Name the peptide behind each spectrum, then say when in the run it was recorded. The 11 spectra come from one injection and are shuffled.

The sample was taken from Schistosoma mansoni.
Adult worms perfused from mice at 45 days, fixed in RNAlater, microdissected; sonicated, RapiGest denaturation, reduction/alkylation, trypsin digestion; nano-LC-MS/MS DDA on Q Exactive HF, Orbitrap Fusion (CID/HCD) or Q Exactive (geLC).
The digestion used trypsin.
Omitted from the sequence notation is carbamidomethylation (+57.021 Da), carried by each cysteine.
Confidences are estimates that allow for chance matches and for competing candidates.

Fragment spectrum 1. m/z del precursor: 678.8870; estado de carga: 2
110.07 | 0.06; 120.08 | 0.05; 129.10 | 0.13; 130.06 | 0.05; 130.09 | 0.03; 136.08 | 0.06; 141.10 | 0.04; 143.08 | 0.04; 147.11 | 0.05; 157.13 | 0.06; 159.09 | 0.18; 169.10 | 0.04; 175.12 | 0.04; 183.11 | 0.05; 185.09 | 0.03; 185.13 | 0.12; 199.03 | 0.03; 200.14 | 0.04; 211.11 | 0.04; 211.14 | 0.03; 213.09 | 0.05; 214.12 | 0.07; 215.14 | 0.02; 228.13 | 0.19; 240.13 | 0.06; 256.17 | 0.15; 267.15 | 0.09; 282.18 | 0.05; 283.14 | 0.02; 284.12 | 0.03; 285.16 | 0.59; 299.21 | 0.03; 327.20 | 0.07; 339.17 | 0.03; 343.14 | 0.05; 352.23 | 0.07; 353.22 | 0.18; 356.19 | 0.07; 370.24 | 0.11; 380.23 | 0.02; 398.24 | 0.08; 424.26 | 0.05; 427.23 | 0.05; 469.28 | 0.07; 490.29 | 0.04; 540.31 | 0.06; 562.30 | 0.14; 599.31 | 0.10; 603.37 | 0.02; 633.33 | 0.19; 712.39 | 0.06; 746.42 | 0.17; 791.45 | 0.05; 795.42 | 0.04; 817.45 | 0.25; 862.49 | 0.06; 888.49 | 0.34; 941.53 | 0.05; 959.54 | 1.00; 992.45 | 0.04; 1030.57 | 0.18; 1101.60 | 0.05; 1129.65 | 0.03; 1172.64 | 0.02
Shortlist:
1. ALAAAAAALASVNSR (almost certain, 99%)
Peaks accounted for:
* 143.08 = AA internal
* 157.13 = a2
* 175.12 = y1
* 185.13 = b2
* 214.12 = VN internal
* 256.17 = b3
* 285.16 = AAAA internal
* 299.21 = a4
* 327.20 = b4
* 370.24 = a5
* 380.23 = b5-H2O
* 398.24 = b5
* 469.28 = b6
* 540.31 = b7
* 562.30 = y5
* 633.33 = y6
* 746.42 = y7
* 817.45 = y8
* 888.49 = y9
* 1030.57 = y11
* 1101.60 = y12
* 1172.64 = y13
tR = 51.5 min

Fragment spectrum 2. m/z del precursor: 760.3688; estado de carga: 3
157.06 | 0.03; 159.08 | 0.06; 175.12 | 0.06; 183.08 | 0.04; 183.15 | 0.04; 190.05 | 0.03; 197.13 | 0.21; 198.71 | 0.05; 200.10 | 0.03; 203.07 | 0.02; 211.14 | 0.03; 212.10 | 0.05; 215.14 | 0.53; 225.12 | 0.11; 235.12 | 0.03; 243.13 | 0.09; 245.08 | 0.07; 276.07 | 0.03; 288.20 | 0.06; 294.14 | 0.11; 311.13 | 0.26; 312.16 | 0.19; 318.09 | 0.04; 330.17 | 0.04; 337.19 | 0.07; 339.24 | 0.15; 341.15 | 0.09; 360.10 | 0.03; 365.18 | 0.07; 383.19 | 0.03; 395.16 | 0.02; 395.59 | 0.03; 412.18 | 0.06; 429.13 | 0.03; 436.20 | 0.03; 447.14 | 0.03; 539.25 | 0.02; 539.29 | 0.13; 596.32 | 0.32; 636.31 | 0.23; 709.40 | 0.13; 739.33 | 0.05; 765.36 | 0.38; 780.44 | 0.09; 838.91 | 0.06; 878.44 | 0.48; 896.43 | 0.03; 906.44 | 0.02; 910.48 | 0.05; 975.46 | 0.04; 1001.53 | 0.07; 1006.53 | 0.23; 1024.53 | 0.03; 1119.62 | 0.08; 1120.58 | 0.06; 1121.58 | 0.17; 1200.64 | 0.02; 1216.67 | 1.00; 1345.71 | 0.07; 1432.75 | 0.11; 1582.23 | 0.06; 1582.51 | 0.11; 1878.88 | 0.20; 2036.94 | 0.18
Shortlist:
1. ELSASDDESEPLKIESLCTR (highly likely, 90%)
Peaks accounted for:
* 159.08 = SA internal
* 175.12 = y1
* 183.15 = PL-CO internal
* 203.07 = SD internal
* 211.14 = PL internal
* 215.14 = a2
* 225.12 = b2-H2O
* 243.13 = b2
* 245.08 = DE internal
* 312.16 = b3-H2O
* 318.09 = SDD internal
* 330.17 = b3
* 339.24 = PLK internal
* 360.10 = DDE internal
* 383.19 = b4-H2O
* 436.20 = y3
* 447.14 = SDDE internal
* 636.31 = y5
* 765.36 = y6
* 838.91 = y14++
* 878.44 = y7
* 896.43 = y15++
* 975.46 = y17++
* 1006.53 = y8
* 1119.62 = y9
* 1216.67 = y10
* 1345.71 = y11
* 1432.75 = y12
* 1878.88 = y16
* 2036.94 = y18
tR = 48.7 min

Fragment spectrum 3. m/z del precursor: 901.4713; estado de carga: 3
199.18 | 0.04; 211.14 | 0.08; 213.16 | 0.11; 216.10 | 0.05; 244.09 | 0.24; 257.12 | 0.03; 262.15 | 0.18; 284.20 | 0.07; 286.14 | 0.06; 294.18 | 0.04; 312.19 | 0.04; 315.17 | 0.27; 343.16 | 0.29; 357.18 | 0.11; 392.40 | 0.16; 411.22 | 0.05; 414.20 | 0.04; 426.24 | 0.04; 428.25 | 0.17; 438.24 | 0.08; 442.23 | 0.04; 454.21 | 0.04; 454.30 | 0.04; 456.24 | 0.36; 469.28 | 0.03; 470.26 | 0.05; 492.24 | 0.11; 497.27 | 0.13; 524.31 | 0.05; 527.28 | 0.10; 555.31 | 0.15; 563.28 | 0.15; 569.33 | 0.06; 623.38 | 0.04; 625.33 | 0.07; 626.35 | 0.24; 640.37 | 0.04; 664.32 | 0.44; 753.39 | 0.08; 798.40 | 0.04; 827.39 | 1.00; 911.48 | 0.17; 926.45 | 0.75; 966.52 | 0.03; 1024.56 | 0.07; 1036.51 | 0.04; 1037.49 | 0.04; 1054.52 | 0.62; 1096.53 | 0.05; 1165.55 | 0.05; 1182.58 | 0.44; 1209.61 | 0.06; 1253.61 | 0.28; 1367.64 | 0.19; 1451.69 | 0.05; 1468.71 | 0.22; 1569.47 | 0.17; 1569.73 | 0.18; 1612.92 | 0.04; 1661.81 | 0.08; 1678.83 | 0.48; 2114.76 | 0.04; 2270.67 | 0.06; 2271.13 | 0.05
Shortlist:
1. AGDVIVAIDGLPITNAQQVYTATESR (almost certain, 99%)
Peaks accounted for:
* 211.14 = LP internal
* 213.16 = VI internal
* 216.10 = a3
* 244.09 = b3
* 257.12 = QQ internal
* 262.15 = y2
* 284.20 = IVA internal
* 286.14 = IDG internal
* 294.18 = PIT-H2O internal
* 312.19 = PIT internal
* 315.17 = a4
* 343.16 = b4
* 357.18 = AIDG internal
* 414.20 = y7++
* 426.24 = PITN internal
* 428.25 = a5
* 438.24 = b5-H2O
* 456.24 = b5
* 492.24 = y4
* 497.27 = PITNA internal
* 555.31 = b6
* 563.28 = y5
* 625.33 = PITNAQ internal
* 626.35 = b7
* 664.32 = y6
* 827.39 = y7
* 911.48 = b10
* 926.45 = y8
* 1024.56 = b11
* 1036.51 = y9-H2O
* 1037.49 = y9-NH3
* 1054.52 = y9
* 1165.55 = y10-NH3
* 1182.58 = y10
* 1253.61 = y11
* 1367.64 = y12
* 1451.69 = y13-NH3
* 1468.71 = y13
* 1661.81 = y15-NH3
* 1678.83 = y15
tR = 70.7 min

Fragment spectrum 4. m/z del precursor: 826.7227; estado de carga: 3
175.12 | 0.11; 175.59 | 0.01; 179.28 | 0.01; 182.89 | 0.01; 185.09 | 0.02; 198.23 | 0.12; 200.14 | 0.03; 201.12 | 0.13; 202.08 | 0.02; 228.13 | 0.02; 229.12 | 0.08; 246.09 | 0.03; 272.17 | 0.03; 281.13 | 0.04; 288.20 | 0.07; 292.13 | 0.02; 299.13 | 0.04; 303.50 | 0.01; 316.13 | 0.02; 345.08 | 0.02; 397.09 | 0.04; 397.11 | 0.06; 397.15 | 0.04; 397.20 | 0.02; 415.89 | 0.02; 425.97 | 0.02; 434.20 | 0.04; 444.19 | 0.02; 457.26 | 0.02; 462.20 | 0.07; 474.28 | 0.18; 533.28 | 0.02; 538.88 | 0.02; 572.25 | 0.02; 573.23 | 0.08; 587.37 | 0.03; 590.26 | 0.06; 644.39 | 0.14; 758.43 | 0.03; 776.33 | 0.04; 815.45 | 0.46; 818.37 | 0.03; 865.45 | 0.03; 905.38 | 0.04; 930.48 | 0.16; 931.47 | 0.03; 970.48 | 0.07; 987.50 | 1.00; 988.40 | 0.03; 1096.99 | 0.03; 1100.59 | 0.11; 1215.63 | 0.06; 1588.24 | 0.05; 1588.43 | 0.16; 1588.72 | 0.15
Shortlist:
1. VEPSNYQWEMNLGDGNGIWIR (almost certain, 99%)
Peaks accounted for:
* 175.12 = y1
* 185.09 = PS internal
* 200.14 = NL-CO internal
* 201.12 = a2
* 202.08 = SN internal
* 228.13 = NL internal
* 229.12 = b2
* 246.09 = MN internal
* 281.13 = PSN-H2O internal
* 288.20 = y2
* 292.13 = YQ internal
* 299.13 = PSN internal
* 316.13 = WE internal
* 444.19 = QWE internal
* 457.26 = y3-NH3
* 462.20 = PSNY internal
* 474.28 = y3
* 587.37 = y4
* 590.26 = PSNYQ internal
* 644.39 = y5
* 758.43 = y6
* 776.33 = PSNYQW internal
* 815.45 = y7
* 818.37 = b7
* 930.48 = y8
* 970.48 = y9-NH3
* 987.50 = y9
* 1100.59 = y10
tR = 70.8 min

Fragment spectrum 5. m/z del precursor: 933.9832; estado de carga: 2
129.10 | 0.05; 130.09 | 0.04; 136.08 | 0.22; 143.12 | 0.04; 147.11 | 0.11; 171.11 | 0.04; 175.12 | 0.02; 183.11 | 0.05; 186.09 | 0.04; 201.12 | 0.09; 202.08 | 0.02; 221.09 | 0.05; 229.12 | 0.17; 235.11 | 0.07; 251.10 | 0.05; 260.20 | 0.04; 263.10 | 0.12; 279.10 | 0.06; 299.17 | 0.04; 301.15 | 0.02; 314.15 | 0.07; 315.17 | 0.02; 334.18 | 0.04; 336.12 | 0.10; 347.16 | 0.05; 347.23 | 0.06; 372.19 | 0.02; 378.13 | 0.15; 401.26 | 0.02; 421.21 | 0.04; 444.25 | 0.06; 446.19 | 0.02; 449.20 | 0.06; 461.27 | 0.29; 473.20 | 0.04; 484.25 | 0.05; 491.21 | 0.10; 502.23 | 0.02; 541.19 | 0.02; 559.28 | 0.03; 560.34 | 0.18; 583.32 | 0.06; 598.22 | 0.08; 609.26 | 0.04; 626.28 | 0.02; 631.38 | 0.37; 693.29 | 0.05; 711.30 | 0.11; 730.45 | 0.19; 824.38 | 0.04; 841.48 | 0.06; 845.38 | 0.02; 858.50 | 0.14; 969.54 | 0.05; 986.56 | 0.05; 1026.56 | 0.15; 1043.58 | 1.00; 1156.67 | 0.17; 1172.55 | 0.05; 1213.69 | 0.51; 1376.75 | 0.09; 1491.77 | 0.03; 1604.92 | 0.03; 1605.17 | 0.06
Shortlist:
1. LDFDYGIGQQVAVNSLK (almost certain, 99%)
Peaks accounted for:
* 129.10 = y1-H2O
* 130.09 = y1-NH3
* 136.08 = immonium Y
* 143.12 = GI-CO internal
* 147.11 = y1
* 171.11 = GI internal
* 186.09 = GQ internal
* 201.12 = a2
* 202.08 = NS internal
* 221.09 = YG internal
* 229.12 = b2
* 235.11 = DF-CO internal
* 251.10 = DY-CO internal
* 260.20 = y2
* 263.10 = DF internal
* 279.10 = DY internal
* 299.17 = IGQ internal
* 301.15 = VNS internal
* 314.15 = GQQ internal
* 315.17 = NSL internal
* 334.18 = YGI internal
* 336.12 = DYG internal
* 347.23 = y3
* 372.19 = AVNS internal
* 378.13 = DFD internal
* 444.25 = y4-NH3
* 449.20 = DYGI internal
* 461.27 = y4
* 473.20 = b4-H2O
* 491.21 = b4
* 541.19 = DFDY internal
* 560.34 = y5
* 631.38 = y6
* 693.29 = b6-H2O
* 711.30 = b6
* 730.45 = y7
* 824.38 = b7
* 841.48 = y8-NH3
* 858.50 = y8
* 969.54 = y9-NH3
* 986.56 = y9
* 1026.56 = y10-NH3
* 1043.58 = y10
* 1156.67 = y11
* 1213.69 = y12
* 1376.75 = y13
* 1491.77 = y14
tR = 63.9 min

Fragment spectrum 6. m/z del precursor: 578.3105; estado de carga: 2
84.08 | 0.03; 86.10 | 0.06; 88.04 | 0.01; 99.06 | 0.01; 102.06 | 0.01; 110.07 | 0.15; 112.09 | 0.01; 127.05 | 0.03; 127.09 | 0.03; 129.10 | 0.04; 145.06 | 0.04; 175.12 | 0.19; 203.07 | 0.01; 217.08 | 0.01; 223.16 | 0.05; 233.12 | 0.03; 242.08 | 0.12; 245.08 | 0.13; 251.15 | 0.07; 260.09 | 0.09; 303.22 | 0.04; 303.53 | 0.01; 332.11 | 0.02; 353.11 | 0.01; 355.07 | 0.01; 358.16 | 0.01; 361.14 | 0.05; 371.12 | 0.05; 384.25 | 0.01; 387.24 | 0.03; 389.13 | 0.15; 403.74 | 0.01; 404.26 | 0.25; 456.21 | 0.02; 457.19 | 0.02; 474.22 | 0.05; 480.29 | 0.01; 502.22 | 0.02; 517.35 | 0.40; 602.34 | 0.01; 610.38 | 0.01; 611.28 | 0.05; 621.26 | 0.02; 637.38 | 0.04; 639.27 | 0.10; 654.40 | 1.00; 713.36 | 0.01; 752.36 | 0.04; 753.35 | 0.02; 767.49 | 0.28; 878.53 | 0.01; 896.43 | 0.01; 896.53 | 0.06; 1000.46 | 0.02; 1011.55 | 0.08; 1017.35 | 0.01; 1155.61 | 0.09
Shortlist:
1. GSDEIHITKR (almost certain, 99%)
Peaks accounted for:
* 84.08 = immonium K-NH3
* 86.10 = immonium L/I
* 88.04 = immonium D
* 102.06 = immonium E
* 110.07 = immonium H
* 112.09 = immonium R-NH3
* 127.05 = b2-H2O
* 145.06 = b2
* 175.12 = y1
* 203.07 = SD internal
* 217.08 = DE-CO internal
* 223.16 = IH-CO internal
* 242.08 = b3-H2O
* 245.08 = DE internal
* 251.15 = IH internal
* 260.09 = b3
* 303.22 = y2
* 332.11 = SDE internal
* 358.16 = DEI internal
* 361.14 = a4
* 371.12 = b4-H2O
* 384.25 = y6++
* 387.24 = y3-NH3
* 389.13 = b4
* 404.26 = y3
* 474.22 = a5
* 480.29 = HITK internal
* 502.22 = b5
* 517.35 = y4
* 611.28 = a6
* 621.26 = b6-H2O
* 637.38 = y5-NH3
* 639.27 = b6
* 654.40 = y5
* 752.36 = b7
* 767.49 = y6
* 878.53 = y7-H2O
* 896.53 = y7
* 1011.55 = y8
* 1155.61 = parent
tR = 19.4 min

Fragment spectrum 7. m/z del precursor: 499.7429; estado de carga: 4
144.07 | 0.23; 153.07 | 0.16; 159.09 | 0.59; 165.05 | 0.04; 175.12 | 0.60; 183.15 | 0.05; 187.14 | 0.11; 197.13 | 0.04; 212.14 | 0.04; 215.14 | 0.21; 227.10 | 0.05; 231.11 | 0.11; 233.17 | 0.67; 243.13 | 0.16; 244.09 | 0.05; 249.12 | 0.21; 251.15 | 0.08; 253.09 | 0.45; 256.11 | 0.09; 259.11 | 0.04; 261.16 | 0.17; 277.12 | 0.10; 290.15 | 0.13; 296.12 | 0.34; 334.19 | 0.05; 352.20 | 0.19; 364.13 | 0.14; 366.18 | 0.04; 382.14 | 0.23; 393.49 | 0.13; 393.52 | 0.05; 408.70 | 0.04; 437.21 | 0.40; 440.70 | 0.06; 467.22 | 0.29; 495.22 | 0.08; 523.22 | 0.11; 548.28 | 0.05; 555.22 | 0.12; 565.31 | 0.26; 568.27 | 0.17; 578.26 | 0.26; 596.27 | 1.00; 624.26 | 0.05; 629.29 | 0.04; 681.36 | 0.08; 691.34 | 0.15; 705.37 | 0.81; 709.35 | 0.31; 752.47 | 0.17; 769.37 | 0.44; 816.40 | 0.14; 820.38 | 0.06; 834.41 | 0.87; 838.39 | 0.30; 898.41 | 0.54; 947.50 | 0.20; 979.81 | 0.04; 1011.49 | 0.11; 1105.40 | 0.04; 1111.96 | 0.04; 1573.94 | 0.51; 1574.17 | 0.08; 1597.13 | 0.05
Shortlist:
1. TLHDELEFIEGM(ox)KFDR (almost certain, 99%)
Peaks accounted for:
* 175.12 = y1
* 187.14 = a2
* 197.13 = b2-H2O
* 215.14 = b2
* 233.17 = FI-CO internal
* 243.13 = EL internal
* 249.12 = EF-CO internal
* 251.15 = LH internal
* 253.09 = HD internal
* 259.11 = EF-H2O internal
* 261.16 = FI internal
* 277.12 = EF internal
* 290.15 = y2
* 334.19 = b3-H2O
* 352.20 = b3
* 364.13 = HDE-H2O internal
* 366.18 = LHD internal
* 382.14 = HDE internal
* 437.21 = y3
* 440.70 = y7-H2O++
* 467.22 = b4
* 495.22 = LHDE internal
* 548.28 = y4-NH3
* 565.31 = y4
* 568.27 = a5
* 578.26 = b5-H2O
* 596.27 = b5
* 681.36 = a6
* 691.34 = b6-H2O
* 705.37 = y6-CH4SO
* 709.35 = b6
* 769.37 = y6
* 820.38 = b7-H2O
* 834.41 = y7-CH4SO
* 838.39 = b7
* 898.41 = y7
* 947.50 = y8-CH4SO
* 1011.49 = y8
tR = 56.8 min

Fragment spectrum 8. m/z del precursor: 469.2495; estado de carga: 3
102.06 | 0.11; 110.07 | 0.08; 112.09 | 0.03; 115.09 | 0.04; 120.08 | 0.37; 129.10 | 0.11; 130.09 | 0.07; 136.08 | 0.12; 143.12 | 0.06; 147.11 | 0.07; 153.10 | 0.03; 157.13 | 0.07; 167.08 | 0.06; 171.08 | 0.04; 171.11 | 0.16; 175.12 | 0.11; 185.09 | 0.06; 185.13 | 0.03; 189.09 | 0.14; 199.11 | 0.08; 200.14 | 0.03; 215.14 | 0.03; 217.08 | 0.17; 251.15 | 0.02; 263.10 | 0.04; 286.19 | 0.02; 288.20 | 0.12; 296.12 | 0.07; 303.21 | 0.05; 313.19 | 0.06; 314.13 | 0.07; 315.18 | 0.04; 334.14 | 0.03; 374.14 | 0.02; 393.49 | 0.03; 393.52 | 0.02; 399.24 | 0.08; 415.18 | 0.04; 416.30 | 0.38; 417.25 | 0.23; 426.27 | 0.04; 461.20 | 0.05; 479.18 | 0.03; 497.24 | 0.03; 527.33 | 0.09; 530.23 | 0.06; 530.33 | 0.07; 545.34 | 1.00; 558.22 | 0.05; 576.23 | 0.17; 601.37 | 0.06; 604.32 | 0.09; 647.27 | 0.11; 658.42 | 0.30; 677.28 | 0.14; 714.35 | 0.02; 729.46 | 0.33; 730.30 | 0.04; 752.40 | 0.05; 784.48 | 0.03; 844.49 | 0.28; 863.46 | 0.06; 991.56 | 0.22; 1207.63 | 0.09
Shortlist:
1. TPSEFDAIELRK (almost certain, 99%)
Peaks accounted for:
* 102.06 = immonium E
* 112.09 = immonium R-NH3
* 120.08 = immonium F
* 129.10 = y1-H2O
* 130.09 = y1-NH3
* 147.11 = y1
* 157.13 = AI-CO internal
* 167.08 = PS-H2O internal
* 171.11 = a2
* 185.09 = PS internal
* 185.13 = AI internal
* 189.09 = SE-CO internal
* 199.11 = b2
* 200.14 = y3-NH3++
* 217.08 = SE internal
* 263.10 = FD internal
* 286.19 = y2-NH3
* 296.12 = PSE-H2O internal
* 303.21 = y2
* 314.13 = PSE internal
* 334.14 = FDA internal
* 399.24 = ELR internal
* 415.18 = b4
* 416.30 = y3
* 461.20 = PSEF internal
* 479.18 = SEFD internal
* 527.33 = y4-H2O
* 545.34 = y4
* 576.23 = PSEFD internal
* 604.32 = y10++
* 647.27 = PSEFDA internal
* 658.42 = y5
* 677.28 = b6
* 729.46 = y6
* 730.30 = b7-H2O
* 844.49 = y7
* 991.56 = y8
* 1207.63 = y10
tR = 41.8 min

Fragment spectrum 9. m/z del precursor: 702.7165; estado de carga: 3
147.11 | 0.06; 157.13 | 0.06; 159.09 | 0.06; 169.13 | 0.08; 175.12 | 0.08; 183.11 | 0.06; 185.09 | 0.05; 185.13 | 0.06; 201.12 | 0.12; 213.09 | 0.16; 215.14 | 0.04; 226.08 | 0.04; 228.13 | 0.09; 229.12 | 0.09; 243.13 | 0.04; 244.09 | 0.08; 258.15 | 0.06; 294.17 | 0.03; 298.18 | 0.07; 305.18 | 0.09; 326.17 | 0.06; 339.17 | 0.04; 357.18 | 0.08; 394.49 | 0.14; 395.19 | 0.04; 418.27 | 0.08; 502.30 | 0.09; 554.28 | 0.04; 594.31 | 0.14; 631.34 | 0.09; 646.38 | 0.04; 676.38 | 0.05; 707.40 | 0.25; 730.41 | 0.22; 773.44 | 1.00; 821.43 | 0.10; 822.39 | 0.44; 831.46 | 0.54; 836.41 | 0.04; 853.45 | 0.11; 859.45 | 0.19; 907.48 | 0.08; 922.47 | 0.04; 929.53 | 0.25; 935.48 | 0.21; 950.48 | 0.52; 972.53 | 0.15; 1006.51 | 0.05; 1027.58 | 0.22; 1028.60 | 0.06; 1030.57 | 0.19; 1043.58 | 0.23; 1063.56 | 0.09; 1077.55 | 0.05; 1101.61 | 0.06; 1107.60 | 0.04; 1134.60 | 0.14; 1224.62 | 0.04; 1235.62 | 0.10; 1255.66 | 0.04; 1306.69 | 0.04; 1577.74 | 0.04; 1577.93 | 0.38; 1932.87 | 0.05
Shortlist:
1. RHQTALNELALEVENLQK (almost certain, 99%)
Peaks accounted for:
* 147.11 = y1
* 258.15 = y2-NH3
* 294.17 = b2
* 339.17 = LNE-H2O internal
* 357.18 = LNE internal
* 502.30 = y4
* 594.31 = b5
* 631.34 = y5
* 707.40 = b6
* 730.41 = y6
* 821.43 = b7
* 859.45 = y7
* 907.48 = b16-H2O++
* 950.48 = b8
* 972.53 = y8
* 1043.58 = y9
* 1063.56 = b9
* 1134.60 = b10
tR = 64.5 min

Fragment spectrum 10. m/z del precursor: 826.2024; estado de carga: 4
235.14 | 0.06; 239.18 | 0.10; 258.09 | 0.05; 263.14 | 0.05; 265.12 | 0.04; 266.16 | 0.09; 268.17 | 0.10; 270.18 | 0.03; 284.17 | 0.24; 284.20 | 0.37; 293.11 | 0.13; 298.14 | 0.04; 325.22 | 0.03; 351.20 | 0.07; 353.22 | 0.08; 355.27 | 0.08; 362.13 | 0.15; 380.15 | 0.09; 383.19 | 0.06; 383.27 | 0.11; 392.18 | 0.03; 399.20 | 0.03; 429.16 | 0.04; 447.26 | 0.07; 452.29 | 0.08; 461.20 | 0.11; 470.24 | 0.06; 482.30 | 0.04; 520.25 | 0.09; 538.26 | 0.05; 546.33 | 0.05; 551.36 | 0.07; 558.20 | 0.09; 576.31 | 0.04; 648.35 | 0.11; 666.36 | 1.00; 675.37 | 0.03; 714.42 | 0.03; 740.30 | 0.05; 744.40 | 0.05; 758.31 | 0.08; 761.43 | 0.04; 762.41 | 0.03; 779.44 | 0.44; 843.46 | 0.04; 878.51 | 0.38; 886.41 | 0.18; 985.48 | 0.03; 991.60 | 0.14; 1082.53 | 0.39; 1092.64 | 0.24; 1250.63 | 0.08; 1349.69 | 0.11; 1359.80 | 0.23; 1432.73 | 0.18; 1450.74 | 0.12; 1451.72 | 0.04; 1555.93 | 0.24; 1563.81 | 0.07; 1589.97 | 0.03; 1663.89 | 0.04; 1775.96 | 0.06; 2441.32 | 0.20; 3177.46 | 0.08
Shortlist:
1. LAVVYESVPCGNESLKPVPAVTLVLPVADHK (almost certain, 99%)
Peaks accounted for:
* 235.14 = VY-CO internal
* 258.09 = PC internal
* 263.14 = VY internal
* 265.12 = YE-CO internal
* 266.16 = y2-H2O
* 268.17 = VPA internal
* 270.18 = AVV internal
* 284.17 = y2
* 284.20 = b3
* 293.11 = YE internal
* 325.22 = KPV internal
* 355.27 = a4
* 362.13 = YES-H2O internal
* 380.15 = YES internal
* 383.19 = PVAD internal
* 383.27 = b4
* 392.18 = VYE internal
* 399.20 = y3
* 429.16 = PCGN internal
* 470.24 = y4
* 482.30 = PAVTL internal
* 520.25 = PVADH internal
* 546.33 = b5
* 558.20 = PCGNE internal
* 648.35 = y6-H2O
* 666.36 = y6
* 675.37 = b6
* 744.40 = b7-H2O
* 761.43 = y7-H2O
* 779.44 = y7
* 843.46 = b8-H2O
* 878.51 = y8
* 991.60 = y9
* 1092.64 = y10
* 1359.80 = y13
* 1555.93 = y15
* 2441.32 = y23
tR = 63.9 min

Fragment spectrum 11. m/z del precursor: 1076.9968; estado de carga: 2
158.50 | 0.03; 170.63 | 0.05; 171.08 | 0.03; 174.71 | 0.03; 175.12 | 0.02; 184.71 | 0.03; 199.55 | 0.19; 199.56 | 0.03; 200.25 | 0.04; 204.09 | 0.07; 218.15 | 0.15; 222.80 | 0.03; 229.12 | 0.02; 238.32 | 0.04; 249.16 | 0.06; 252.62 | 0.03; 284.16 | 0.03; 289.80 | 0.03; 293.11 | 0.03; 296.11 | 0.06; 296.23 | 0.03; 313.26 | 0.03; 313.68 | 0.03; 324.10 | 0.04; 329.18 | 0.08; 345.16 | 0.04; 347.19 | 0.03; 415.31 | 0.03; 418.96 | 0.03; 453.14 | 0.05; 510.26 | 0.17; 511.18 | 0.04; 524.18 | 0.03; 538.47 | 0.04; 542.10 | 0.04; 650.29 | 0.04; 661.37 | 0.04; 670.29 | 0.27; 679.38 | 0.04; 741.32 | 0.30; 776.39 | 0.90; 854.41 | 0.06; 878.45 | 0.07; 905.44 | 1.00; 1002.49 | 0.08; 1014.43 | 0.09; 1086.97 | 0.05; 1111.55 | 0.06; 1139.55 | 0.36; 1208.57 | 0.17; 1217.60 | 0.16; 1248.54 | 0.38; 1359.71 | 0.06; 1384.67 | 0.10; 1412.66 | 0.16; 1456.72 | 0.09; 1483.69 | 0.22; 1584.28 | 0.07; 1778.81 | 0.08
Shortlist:
1. YILRDDEPHCLACYEAK (almost certain, 99%)
Peaks accounted for:
* 218.15 = y2
* 249.16 = a2
* 293.11 = YE internal
* 296.11 = CY-CO internal
* 324.10 = CY internal
* 329.18 = y3-H2O
* 345.16 = CLA internal
* 347.19 = y3
* 453.14 = CYE internal
* 510.26 = y4
* 650.29 = b10++
* 661.37 = b5
* 670.29 = y5
* 741.32 = y6
* 776.39 = b6
* 854.41 = y7
* 905.44 = b7
* 1002.49 = b8
* 1014.43 = y8
* 1111.55 = a9
* 1139.55 = b9
* 1248.54 = y10
* 1384.67 = a11
* 1412.66 = b11
* 1483.69 = b12
tR = 41.7 min